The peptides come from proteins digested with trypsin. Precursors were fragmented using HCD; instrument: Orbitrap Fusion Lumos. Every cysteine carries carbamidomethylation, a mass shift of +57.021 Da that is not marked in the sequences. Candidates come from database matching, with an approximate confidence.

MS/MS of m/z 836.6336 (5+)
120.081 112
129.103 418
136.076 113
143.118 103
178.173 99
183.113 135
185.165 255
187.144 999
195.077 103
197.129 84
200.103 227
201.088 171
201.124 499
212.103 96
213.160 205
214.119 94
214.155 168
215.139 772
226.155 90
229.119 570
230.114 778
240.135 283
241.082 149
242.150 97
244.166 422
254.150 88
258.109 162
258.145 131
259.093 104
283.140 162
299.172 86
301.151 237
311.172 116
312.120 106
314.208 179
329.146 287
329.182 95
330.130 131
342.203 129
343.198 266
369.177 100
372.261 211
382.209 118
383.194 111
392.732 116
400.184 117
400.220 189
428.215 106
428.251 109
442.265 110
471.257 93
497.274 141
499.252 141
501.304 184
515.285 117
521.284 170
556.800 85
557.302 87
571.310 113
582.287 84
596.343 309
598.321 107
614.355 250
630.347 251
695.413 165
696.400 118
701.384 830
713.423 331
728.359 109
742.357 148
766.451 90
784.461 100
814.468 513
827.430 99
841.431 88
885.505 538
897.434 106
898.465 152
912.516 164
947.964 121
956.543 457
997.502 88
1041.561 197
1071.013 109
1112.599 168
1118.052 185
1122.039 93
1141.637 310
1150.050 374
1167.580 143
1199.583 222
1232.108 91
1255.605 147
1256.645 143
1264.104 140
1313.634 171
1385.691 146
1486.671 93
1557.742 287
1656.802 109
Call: TLVNSVVAQEAVTQIVEVGTM[+15.9949]VTHVGDEN[+0.9840]GQAAIAEEKPK
Match confidence: 99%
Share of listed intensity explained: 85%; Backbone bonds with an ion: 31 of 39; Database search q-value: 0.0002; Neutral mass: 4178.132 Da
Marked peaks: [(129.103, "y1-H2O+"), (183.113, "VT-H2O internal"), (185.165, "LV-CO internal"), (187.144, "a2+"), (197.129, "b2-H2O+"), (200.103, "AQ internal"), (201.088, "EA internal"), (201.124, "VT internal"), (212.103, "TQ-H2O internal"), (213.160, "LV internal"), (214.119, "VN internal"), (215.139, "b2+"), (226.155, "y2-H2O+"), (229.119, "VE internal"), (230.114, "TQ internal"), (240.135, "EK-H2O internal"), (241.082, "EE-H2O internal"), (242.150, "y4-H2O++"), (244.166, "y2+"), (258.109, "QE internal"), (258.145, "EK internal"), (259.093, "EE internal"), (283.140, "VNS-H2O internal"), (299.172, "VAQ internal"), (301.151, "VNS internal"), (311.172, "VTQ-H2O internal"), (312.120, "AEE-H2O internal"), (314.208, "b3+"), (329.146, "AQE internal"), (329.182, "VTQ internal"), (330.130, "AEE internal"), (342.203, "IVE internal"), (343.198, "TQI internal"), (372.261, "y3+"), (400.184, "AQEA internal"), (400.220, "VNSV internal"), (428.215, "VAQE internal"), (428.251, "b4+"), (442.265, "VTQI internal"), (497.274, "b5-H2O+"), (501.304, "y4+"), (515.285, "b5+"), (571.310, "y11++"), (596.343, "b6-H2O+"), (614.355, "b6+"), (630.347, "y5+"), (695.413, "b7-H2O+"), (696.400, "b7-NH3+"), (701.384, "y6+"), (713.423, "b7+"), (742.357, "y14-NH3++"), (766.451, "b8-H2O+"), (784.461, "b8+"), (814.468, "y7+"), (885.505, "y8+"), (897.434, "y17++"), (912.516, "b9+"), (947.964, "y18++"), (956.543, "y9+"), (997.502, "y19++"), (1041.561, "b10+"), (1071.013, "y20++"), (1112.599, "b11+"), (1118.052, "y22-CH4SO++"), (1150.050, "y22++"), (1167.580, "y23-CH4SO++"), (1199.583, "y23++"), (1232.108, "y24-CH4SO++"), (1256.645, "y12+"), (1264.104, "y24++"), (1313.634, "y25++"), (1385.691, "y13+"), (1557.742, "y15+"), (1656.802, "y16+")]